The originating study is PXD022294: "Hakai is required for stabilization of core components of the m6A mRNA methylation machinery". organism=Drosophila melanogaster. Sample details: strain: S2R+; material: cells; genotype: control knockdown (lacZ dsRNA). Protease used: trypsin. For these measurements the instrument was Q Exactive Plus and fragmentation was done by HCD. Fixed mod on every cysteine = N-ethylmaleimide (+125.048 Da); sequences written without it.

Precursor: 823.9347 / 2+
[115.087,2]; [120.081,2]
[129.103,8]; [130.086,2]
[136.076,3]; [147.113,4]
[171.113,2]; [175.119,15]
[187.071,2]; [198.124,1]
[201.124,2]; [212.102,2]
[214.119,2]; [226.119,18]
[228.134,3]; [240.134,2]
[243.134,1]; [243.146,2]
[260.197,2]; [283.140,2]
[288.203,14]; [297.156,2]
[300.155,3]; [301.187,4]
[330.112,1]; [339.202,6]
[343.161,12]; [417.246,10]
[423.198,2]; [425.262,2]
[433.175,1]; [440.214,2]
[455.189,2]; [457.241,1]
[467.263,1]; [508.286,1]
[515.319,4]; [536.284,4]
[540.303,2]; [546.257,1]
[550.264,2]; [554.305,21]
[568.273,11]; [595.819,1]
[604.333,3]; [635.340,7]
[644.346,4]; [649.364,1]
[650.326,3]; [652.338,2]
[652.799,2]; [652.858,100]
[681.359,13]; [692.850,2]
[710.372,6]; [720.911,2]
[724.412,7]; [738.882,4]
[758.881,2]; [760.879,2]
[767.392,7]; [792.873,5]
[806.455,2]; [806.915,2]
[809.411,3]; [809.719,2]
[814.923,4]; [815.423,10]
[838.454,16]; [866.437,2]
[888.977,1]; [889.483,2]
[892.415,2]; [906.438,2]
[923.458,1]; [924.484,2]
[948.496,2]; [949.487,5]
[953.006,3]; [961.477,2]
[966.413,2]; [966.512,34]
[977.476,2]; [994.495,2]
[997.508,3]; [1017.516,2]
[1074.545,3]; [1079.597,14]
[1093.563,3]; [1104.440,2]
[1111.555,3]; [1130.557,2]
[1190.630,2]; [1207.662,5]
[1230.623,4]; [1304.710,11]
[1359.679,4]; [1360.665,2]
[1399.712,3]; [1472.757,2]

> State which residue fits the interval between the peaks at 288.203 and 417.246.
It works out to 129.043, which fits glutamate (E) (residue mass 129.043).

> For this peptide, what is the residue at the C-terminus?
Arginine, written R.

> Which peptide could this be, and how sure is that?
LGGDPQIQNAVHEIR (confidence 0.99)

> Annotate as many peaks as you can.
y1 at 175.119, y2 at 288.203, y3 at 417.246, y4 at 554.305, y6 at 724.412, y7 at 838.454, y8 at 966.512, y9 at 1079.597, y9^2+ at 540.303, y10 at 1207.662, y10^2+ at 604.333, y11 at 1304.710, y11^2+ at 652.858, y12^2+ at 710.372, y13^2+ at 738.882, y14^2+ at 767.392, b2 at 171.113, b3 at 228.134, b4 at 343.161, b5 at 440.214, b6 at 568.273, b7 at 681.359, b8 at 809.411, b9 at 923.458, b10 at 994.495, b11 at 1093.563, b12 at 1230.623, b13 at 1359.679, b14 at 1472.757, y8-H2O at 948.496, y8-NH3 at 949.487, y10-NH3 at 1190.630, y10-NH3^2+ at 595.819, y11-NH3^2+ at 644.346, y14-NH3^2+ at 758.881, b6-H2O at 550.264, b9-NH3 at 906.438, b10-NH3 at 977.476, precursor-H2O^2+ at 814.923, precursor-NH3^2+ at 815.423, int(PQ-CO) at 198.124, int(PQ) at 226.119, int(EI) at 243.134, int(PQI) at 339.202, int(PQIQ) at 467.263, int(PQIQNA) at 652.338
Another precursor seems to contribute: DVAHLNPATDFYKR (2+), giving b4 at 423.198, b5 at 536.284, b6 at 650.326, y8 at 997.508, y9 at 1111.555